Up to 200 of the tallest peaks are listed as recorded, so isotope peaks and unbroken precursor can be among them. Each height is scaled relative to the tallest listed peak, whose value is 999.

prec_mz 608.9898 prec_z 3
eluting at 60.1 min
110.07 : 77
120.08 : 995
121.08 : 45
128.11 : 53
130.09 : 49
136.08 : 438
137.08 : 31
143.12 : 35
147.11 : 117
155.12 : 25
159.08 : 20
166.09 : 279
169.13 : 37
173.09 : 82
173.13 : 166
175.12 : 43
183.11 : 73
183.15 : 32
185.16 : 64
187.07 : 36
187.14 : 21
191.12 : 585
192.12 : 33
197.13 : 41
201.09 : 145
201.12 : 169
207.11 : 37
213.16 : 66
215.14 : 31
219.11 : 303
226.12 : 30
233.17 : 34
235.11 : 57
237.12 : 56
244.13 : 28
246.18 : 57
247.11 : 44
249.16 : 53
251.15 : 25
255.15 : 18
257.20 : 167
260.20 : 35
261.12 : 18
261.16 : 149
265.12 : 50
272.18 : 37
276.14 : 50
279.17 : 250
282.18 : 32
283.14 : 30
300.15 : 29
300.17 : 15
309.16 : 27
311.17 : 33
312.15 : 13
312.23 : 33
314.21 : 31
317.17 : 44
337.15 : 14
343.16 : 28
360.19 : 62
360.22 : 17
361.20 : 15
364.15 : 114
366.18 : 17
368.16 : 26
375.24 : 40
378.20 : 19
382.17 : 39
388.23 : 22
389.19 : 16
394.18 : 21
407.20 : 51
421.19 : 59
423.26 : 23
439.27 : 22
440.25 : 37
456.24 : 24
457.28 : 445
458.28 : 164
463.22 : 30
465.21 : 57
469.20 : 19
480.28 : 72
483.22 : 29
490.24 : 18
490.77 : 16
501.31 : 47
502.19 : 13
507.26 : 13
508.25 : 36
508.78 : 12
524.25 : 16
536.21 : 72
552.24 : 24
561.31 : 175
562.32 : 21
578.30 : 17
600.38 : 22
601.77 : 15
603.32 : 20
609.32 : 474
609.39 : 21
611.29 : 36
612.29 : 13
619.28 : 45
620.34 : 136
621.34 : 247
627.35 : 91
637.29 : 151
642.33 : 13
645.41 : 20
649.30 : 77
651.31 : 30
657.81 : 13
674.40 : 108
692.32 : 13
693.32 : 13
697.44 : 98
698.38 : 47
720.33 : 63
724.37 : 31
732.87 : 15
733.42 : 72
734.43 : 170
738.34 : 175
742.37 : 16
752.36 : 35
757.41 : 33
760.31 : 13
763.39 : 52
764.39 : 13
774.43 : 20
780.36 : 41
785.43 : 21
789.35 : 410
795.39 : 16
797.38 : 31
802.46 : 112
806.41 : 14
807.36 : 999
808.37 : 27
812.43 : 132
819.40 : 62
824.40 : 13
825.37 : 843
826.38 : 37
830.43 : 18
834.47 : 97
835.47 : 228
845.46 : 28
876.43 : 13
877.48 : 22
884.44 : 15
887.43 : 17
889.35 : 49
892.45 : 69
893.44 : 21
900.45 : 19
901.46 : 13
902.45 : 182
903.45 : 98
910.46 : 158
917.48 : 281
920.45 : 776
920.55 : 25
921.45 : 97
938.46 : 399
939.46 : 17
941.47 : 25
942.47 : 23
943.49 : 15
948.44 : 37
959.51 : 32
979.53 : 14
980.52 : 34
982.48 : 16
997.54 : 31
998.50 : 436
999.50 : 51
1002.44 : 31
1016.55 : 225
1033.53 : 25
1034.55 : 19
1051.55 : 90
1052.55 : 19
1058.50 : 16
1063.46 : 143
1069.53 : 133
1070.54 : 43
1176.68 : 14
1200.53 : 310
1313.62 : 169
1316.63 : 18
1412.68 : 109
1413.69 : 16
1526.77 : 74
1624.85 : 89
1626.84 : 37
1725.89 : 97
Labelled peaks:
m/z 1200.53: y(10)
m/z 1313.62: y(11)
m/z 201.12: b(2)
m/z 173.13: a(2)
m/z 261.16: y(2)
m/z 1063.46: y(9)
m/z 147.11: y(1)
m/z 1412.68: y(12)
m/z 1725.89: y(15)
m/z 1624.85: y(14)
m/z 649.30: y(5)
m/z 110.07: imm(H)
m/z 183.11: b(2)-H2O
m/z 536.21: y(4)
m/z 819.40: y(7)
m/z 421.19: y(3)
m/z 763.39: y(13)++
m/z 130.09: y(1)-NH3
m/z 948.44: y(8)
m/z 282.18: b(3)-H2O
m/z 244.13: y(2)-NH3
m/z 439.27: b(8)++
m/z 603.32: parent-NH3+++
m/z 1413.69: y(12) iso1
m/z 1176.68: b(11)
Candidate sequences:
1. VTVIVLHDEGILDC(+57.02)NK, probability 90%
PTMs: carbamidomethylation on C14
Molecular formula: C79H133N21O26S
Calculated mass: 1823.9451 Da
Precursor mass error: +1.3 ppm
Bond coverage: 14 of 15
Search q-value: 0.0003

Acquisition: Cell-free extracts and soluble and membrane fractions from cultures grown on H2 with tetrachloroethene were analysed by discovery shotgun proteomics. These runs guided peptide selection for a targeted, heavy-peptide quantification. Proteins were subjected to digestion with trypsin. These spectra were measured on Orbitrap Exploris 480.